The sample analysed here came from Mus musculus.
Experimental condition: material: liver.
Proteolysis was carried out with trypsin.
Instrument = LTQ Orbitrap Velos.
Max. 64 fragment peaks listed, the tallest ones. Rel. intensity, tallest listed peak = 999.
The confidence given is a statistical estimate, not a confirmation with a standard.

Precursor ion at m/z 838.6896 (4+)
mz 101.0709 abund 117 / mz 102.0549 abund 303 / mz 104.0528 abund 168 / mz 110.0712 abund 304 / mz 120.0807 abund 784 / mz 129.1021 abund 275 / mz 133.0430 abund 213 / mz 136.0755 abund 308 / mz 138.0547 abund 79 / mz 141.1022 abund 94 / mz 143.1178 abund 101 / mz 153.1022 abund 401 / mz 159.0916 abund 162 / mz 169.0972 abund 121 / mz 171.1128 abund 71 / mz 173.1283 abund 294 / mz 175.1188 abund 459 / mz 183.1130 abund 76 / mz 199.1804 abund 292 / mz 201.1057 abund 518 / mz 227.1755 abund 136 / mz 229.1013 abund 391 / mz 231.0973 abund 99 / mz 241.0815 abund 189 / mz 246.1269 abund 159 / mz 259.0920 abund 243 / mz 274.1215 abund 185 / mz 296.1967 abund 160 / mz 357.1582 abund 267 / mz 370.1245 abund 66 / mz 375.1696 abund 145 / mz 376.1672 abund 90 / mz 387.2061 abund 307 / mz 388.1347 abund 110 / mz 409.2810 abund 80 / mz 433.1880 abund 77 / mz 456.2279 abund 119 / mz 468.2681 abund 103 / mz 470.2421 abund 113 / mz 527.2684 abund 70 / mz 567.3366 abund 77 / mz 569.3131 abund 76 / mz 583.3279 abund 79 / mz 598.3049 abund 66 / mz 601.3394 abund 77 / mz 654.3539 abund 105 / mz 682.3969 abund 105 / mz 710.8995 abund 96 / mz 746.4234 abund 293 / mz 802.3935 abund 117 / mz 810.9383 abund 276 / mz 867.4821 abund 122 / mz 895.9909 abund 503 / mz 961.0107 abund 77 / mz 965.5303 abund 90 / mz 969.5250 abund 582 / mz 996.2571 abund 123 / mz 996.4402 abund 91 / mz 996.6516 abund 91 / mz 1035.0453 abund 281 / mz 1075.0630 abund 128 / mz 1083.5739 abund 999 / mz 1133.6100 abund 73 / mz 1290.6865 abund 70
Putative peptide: LIC(+57.02)LTVEEEVPMFGLEAIWRNGQVVGHVR
Reliability: confident, 99%
Modifications: carbamidomethylation on C3; Precursor error: +0.8 ppm; Matched intensity: 79%; Source protein: Sarcosine dehydrogenase, mitochondrial (Sardh, Q99LB7); Organism: Mus musculus; Precursor neutral mass: 3350.729 Da
Marked peaks:
  175.1188 y1
  468.2681 y4
  567.3366 y5
  965.5303 y9
  654.3539 y11(2+)
  710.8995 y12(2+)
  746.4234 y13(2+)
  810.9383 y14(2+)
  867.4821 y15(2+)
  895.9909 y16(2+)
  969.5250 y17(2+)
  1035.0453 y18(2+)
  1083.5739 y19(2+)
  227.1755 b2
  387.2061 b3
  601.3394 b5
  1290.6865 y11-NH3
  961.0107 y17-NH3(2+)
  1075.0630 y19-NH3(2+)
  583.3279 b5-H2O
  682.3969 b6-H2O
  199.1804 a2
  143.1178 int(GL-CO)
  171.1128 int(GL)
  201.1057 int(PM-CO)
  229.1013 int(PM)
  231.0973 int(EE-CO)
  241.0815 int(EE-H2O)
  246.1269 int(IC(+57.02)-CO)
  259.0920 int(EE)
  274.1215 int(IC(+57.02))
  357.1582 int(C(+57.02)LT-H2O)
  370.1245 int(EEE-H2O)
  375.1696 int(C(+57.02)LT)
  376.1672 int(PMF)
  388.1347 int(EEE)
  433.1880 int(PMFG)
  456.2279 int(RNGQ)
  101.0709 immonium Q
  102.0549 immonium E
  104.0528 immonium M
  110.0712 immonium H
  120.0807 immonium F
  133.0430 immonium C(cam)
  159.0916 immonium W